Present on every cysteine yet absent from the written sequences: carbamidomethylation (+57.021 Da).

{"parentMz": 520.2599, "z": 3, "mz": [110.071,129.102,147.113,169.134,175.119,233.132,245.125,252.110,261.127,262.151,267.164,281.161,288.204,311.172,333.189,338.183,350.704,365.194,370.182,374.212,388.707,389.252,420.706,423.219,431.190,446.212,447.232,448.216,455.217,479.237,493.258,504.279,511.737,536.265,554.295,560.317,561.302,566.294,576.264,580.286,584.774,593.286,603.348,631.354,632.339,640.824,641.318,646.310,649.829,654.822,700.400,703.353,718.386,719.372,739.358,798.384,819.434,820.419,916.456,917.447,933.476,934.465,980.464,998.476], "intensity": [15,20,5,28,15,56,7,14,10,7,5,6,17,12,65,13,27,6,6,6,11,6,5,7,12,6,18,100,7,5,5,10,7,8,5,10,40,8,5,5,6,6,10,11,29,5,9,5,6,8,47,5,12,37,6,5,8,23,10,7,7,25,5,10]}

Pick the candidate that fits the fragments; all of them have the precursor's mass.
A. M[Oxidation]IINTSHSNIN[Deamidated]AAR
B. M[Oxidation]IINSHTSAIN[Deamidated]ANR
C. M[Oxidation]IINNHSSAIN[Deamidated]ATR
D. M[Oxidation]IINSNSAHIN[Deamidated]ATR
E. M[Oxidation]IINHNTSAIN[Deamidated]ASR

Candidate E: M[Oxidation]IINHNTSAIN[Deamidated]ASR. The b and y ion matches total 6 for A, 6 for B, 10 for C, 6 for D and 18 for E.

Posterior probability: 99%
Peak labels: 110.071 imm H, 175.119 y1, 233.132 a2, 245.125 y2-NH3, 252.110 internal NH, 261.127 b2, 262.151 y2, 333.189 y3, 365.194 internal INH, 370.182 b6²⁺, 374.212 b3, 420.706 b7²⁺, 431.190 y4-NH3, 448.216 y4, 455.217 b8-H2O²⁺, 479.237 internal INHN, 536.265 y10²⁺, 561.302 y5, 584.774 y11-NH3²⁺, 593.286 y11²⁺, 632.339 y6, 641.318 y12-NH3²⁺, 649.829 y12²⁺, 719.372 y7, 739.358 b6, 820.419 y8, 916.456 y9-H2O, 917.447 y9-H2O+i, 934.465 y9, 980.464 b9-H2O, 998.476 b9